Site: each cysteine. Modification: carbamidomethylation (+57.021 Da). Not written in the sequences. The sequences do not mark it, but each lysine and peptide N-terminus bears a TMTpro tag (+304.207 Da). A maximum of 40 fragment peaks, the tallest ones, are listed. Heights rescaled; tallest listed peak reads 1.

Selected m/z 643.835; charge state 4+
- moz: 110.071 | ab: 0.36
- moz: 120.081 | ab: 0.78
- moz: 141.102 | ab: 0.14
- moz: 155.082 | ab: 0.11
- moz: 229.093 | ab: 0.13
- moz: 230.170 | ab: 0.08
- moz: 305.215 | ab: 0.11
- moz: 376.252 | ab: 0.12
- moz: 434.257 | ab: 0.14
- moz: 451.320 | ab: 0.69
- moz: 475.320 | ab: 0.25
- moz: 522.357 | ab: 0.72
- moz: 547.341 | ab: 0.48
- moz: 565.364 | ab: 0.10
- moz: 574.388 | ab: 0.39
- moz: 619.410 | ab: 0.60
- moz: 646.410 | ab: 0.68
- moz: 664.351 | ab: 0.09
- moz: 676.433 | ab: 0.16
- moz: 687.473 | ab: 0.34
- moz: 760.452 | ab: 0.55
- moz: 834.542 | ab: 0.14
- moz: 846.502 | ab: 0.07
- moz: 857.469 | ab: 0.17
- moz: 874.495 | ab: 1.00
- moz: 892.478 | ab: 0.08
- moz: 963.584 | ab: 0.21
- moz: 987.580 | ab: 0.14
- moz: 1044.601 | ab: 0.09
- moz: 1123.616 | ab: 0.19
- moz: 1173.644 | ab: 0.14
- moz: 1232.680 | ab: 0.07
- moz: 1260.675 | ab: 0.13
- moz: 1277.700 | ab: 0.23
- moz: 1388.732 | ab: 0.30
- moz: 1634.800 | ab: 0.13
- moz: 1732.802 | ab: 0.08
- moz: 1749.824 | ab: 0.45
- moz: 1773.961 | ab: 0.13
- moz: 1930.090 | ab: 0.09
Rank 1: AVVLFECHQMDDFGPAK
Assignment confidence: 0.99
Modifications: only the fixed ones | Chemical formula: C103[13C]14H180N24[15N]4O32S2 | Theoretical neutral mass: 2571.3111 Da | Matched intensity: 58% | Bonds covered: 15 of 16 | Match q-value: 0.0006 | Precursor neutral mass: 2571.311 Da | Cleavage: one end was not made by the enzyme | Stretches of unproven order: M10-D11
Matched peaks: 120.081 (Imm-F) | 522.357 (y2) | 451.320 (y1) | 619.410 (y3) | 1749.824 (b12) | 574.388 (b3) | 110.071 (Imm-H) | 687.473 (b4) | 1388.732 (b9) | 475.320 (b2) | 963.584 (b6) | 1123.616 (b7) | 676.433 (y4) | 834.542 (b5) | 1260.675 (b8) | 1634.800 (b11) | 376.252 (b1) | 305.215 (whole tag) | 155.082 (internal GP) | 1732.802 (b12-17) | 1232.680 (a8)

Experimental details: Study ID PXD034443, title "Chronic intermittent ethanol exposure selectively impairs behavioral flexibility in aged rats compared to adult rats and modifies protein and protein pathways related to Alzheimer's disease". The sample was sourced from Rattus norvegicus. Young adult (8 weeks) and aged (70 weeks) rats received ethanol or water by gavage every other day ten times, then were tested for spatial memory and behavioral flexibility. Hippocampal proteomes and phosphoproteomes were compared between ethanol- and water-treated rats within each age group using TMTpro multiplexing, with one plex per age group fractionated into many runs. Recorded for this sample: material: hippocampus; time: young adult (8 weeks old at start); tmt mix: ethanol gavage and water gavage rats; fraction: 5. The digesting enzyme was trypsin. Run on Q Exactive HF.